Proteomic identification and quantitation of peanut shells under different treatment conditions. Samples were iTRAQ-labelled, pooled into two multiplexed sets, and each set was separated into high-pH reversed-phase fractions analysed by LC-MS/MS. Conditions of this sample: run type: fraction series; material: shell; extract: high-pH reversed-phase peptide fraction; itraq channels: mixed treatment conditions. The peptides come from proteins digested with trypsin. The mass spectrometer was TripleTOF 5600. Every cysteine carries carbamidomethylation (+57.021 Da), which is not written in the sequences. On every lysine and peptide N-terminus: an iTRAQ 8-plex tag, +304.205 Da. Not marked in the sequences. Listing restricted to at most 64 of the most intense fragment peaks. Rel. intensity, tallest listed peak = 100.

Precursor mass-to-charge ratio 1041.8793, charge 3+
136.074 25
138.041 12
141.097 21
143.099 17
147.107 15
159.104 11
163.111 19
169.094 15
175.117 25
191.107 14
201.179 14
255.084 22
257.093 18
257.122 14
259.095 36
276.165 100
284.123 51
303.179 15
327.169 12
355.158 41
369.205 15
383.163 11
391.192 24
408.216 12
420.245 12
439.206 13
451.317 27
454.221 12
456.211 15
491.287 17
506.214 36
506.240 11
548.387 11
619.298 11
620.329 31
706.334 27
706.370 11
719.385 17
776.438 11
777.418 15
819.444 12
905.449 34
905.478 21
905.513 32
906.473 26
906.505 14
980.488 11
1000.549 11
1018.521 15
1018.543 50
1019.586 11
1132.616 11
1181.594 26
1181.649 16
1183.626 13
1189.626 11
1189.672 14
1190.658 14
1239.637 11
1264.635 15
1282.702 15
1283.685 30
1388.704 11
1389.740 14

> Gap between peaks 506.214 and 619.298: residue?
The difference is 113.084, which corresponds to leucine or isoleucine (L/I), residue mass 113.084.

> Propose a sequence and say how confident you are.
WEVGELYTPADAVAQGLISLSLN(+0.98)DTR - 0.99

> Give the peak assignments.
175.117 y1; 276.165 y2; 391.192 y3; 506.214 y4; 619.298 y5; 706.334 y6; 1132.616 y10; 1189.626 y11; 1388.704 y13; 491.287 b1; 620.329 b2; 719.385 b3; 776.438 b4; 905.478 b5; 1018.543 b6; 1181.594 b7; 1000.549 b6-H2O; 1264.635 b8-H2O; 257.122 int AQG; 284.123 int PAD; 355.158 int PADA; 136.074 Y immonium

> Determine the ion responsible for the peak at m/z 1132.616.
That's y10 at m/z 1132.616, in other words the last 10 residues (LISLSLNDTR), charge 1+.